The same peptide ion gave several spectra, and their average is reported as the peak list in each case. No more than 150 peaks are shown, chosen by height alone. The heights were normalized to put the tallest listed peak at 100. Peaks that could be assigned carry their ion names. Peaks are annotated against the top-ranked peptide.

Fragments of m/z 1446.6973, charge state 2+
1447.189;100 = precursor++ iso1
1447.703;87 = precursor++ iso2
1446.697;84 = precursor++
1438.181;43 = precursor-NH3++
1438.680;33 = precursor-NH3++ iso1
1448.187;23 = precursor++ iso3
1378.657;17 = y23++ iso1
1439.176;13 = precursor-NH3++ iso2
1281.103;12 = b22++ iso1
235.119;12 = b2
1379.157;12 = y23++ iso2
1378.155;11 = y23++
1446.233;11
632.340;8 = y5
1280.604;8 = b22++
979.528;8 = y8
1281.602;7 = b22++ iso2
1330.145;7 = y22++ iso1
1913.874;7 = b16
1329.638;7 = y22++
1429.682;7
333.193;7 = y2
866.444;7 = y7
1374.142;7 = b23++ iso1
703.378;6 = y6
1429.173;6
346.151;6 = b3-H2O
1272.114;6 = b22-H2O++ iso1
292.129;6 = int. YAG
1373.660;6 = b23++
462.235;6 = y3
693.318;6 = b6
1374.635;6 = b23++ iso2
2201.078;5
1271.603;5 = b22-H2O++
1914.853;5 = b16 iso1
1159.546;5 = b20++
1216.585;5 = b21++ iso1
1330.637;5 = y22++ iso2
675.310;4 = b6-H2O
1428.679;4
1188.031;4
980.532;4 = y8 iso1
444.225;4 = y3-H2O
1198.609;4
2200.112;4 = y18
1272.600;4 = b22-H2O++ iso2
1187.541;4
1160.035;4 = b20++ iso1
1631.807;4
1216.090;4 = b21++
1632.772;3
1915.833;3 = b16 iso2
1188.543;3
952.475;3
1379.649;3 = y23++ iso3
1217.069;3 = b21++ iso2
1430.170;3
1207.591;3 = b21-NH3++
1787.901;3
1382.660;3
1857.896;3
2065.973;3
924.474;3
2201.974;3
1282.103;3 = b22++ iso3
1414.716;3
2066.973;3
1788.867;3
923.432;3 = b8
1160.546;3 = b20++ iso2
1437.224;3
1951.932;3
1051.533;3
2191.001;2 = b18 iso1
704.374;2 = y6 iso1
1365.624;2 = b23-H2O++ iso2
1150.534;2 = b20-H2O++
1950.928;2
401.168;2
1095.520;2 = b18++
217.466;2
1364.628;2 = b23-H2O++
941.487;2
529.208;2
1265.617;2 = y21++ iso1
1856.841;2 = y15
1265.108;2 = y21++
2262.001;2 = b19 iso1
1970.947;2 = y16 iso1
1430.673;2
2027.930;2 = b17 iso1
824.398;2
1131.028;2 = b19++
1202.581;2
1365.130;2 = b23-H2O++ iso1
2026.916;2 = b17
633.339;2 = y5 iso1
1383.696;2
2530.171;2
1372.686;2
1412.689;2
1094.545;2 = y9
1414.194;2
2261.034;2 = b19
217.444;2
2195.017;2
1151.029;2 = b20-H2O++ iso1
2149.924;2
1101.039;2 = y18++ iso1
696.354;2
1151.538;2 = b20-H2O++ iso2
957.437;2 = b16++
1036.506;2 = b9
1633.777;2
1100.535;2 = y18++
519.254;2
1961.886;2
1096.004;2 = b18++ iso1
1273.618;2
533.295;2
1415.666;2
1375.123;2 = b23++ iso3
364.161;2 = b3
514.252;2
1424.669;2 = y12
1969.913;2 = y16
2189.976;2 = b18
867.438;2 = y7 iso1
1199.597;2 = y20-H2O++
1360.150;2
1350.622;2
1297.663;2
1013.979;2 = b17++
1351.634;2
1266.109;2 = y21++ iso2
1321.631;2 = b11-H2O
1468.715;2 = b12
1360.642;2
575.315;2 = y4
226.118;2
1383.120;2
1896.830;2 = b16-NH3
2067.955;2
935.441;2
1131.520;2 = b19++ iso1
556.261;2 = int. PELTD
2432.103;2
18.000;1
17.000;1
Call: HPELTDMVIFRENSEDIYAGIEWK
P(correct): 99%
Other contenders: nothing close
Elemental formula: C130H194N32O41S; Theoretical neutral mass: 2891.3800 Da; Share of listed intensity explained: 82%; Bonds covered: 16 of 23; Taxon: Escherichia coli; Order not shown by the fragments: L4-D6, M7-V8, F10-E12, N13-E15

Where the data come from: The sample under study is from Escherichia coli. Peptides were fragmented with HCD.